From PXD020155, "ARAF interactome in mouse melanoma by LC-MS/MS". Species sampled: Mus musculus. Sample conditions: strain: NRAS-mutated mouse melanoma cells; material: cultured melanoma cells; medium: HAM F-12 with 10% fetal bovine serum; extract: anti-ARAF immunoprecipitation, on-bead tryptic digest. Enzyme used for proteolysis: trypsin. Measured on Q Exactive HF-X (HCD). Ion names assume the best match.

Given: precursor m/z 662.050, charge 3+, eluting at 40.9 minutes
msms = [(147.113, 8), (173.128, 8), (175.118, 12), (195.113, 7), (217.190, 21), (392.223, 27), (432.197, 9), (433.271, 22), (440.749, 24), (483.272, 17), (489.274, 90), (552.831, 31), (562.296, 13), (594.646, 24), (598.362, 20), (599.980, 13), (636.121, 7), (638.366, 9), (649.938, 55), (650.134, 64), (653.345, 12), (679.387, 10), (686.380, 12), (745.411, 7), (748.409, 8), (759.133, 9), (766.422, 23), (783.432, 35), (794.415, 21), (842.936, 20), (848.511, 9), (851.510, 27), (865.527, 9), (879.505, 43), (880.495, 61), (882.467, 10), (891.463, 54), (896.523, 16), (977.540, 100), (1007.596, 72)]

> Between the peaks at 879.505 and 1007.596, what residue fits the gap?
The gap comes to 128.091. The residue that fits is lysine (K), residue mass 128.095.

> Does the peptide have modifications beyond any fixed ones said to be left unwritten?
No reportable modification.

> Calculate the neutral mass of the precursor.
Neutral mass: 1983.128 Da; formula: (m/z − 1.00728) × 3.

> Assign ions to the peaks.
m/z 175.118: y1+
m/z 195.113: int. PP
m/z 392.223: y7++
m/z 440.749: y8++
m/z 483.272: b4+
m/z 489.274: y9++
m/z 552.831: b10++
m/z 679.387: b6+
m/z 686.380: y6+
m/z 748.409: b7-H2O+
m/z 766.422: b7+
m/z 783.432: y7+
m/z 851.510: a8+
m/z 879.505: b8+
m/z 880.495: y8+
m/z 896.523: b17-H2O++
m/z 977.540: y9+
m/z 1007.596: b9+

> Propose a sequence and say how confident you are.
RTPQPVSIKPPPPEVVSR
Conf.: 99%

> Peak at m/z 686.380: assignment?
Assignment for m/z 686.380: y6+, i.e. the last 6 residues (PEVVSR), charge 1+.